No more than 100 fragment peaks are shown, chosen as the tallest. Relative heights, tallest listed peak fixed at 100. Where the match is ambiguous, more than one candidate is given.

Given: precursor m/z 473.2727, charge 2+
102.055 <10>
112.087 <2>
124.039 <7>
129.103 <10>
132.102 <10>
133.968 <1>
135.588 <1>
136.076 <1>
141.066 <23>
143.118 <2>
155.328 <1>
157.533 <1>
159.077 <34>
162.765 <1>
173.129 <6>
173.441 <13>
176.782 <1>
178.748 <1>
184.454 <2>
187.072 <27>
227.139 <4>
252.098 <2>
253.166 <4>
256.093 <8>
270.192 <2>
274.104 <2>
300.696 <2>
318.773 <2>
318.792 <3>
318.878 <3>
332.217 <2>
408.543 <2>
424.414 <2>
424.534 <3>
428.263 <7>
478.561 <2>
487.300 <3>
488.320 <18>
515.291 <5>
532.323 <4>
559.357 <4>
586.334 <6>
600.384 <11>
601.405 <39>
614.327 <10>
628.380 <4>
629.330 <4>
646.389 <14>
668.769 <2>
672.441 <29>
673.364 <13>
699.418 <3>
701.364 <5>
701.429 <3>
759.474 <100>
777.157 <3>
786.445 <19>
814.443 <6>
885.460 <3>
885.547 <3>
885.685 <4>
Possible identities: {"GESALRSLI": "near certain, 99%"}
Modified residues: none | Elemental formula: C40H72N12O14 | Theoretical neutral mass: 944.5291 Da | Bonds covered: 7 of 8 | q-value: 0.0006 | Protein match: BLOC-2 complex member HPS5 (HPS5, Q9UPZ3) | Position in protein: 860-868 | Observed mass: 944.531 Da | Stretches of unproven order: G1-E2
Assigned peaks:
y1: 132.102
y3: 332.217
y4: 488.320
y5: 601.405
y6: 672.441
y7: 759.474
b2: 187.072
b3: 274.104
b6: 614.327
b7: 701.364
b8: 814.443
b3-H2O: 256.093
a2: 159.077
a6: 586.334
a7: 673.364
a8: 786.445
internal LR: 270.192
internal SALR: 428.263
immonium E: 102.055
immonium R-NH3: 112.087

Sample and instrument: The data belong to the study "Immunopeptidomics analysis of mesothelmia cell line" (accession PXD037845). The biological source of the sample is Homo sapiens. HLA class I immunopeptidome of a patient-derived epithelioid mesothelioma cell line, explored to find candidate tumor antigens (cancer testis antigens, endogenous retrovirus-derived and modified peptides) for vaccines. HLA-I peptides were immunoprecipitated from one cell line and fractionated into 10 pooled RP-HPLC fractions, each analysed by LC-MS/MS. Digestion: none; peptides measured without protease treatment. Mass spectrometer: Orbitrap Fusion.